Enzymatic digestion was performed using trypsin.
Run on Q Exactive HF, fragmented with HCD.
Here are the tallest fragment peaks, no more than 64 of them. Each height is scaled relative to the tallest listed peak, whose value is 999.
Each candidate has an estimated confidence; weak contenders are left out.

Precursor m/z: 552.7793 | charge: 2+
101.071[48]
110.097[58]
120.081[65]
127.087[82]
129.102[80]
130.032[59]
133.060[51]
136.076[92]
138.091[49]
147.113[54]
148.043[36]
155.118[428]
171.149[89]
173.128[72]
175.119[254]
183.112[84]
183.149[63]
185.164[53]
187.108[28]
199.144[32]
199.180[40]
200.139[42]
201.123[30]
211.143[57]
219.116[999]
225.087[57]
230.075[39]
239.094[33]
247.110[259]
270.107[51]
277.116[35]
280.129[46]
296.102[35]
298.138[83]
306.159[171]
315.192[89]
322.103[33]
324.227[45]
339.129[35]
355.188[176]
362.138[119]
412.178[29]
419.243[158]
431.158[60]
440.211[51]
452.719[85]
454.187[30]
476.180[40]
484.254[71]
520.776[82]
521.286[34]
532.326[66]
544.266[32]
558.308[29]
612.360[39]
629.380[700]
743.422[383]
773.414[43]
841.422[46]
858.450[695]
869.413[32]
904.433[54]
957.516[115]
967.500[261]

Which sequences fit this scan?
M[Oxidation]VDNPIIMR [very high, 99%]

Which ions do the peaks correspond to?
m/z 219.116: a2
m/z 629.380: y5
m/z 858.450: y7
m/z 743.422: y6
m/z 247.110: b2
m/z 175.119: y1
m/z 306.159: y2
m/z 419.243: y3
m/z 362.138: b3
m/z 957.516: y8
m/z 315.192: y5(2+)
m/z 183.112: b2-CH4SO
m/z 298.138: b3-CH4SO
m/z 532.326: y4
m/z 183.149: int(PI-CO)
m/z 211.143: int(PI)
m/z 440.211: int(DNPI)
m/z 841.422: y7-NH3
m/z 324.227: int(PII)
m/z 476.180: b4
m/z 230.075: int(DN)
m/z 544.266: p-NH3(2+)
m/z 412.178: b4-CH4SO

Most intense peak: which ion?
The identity of the m/z 219.116 peak is a2: the first 2 residues (MV), charge 1+, minus CO.

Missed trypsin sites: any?
Missed cleavages: none.

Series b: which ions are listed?
b2, b3 and b4.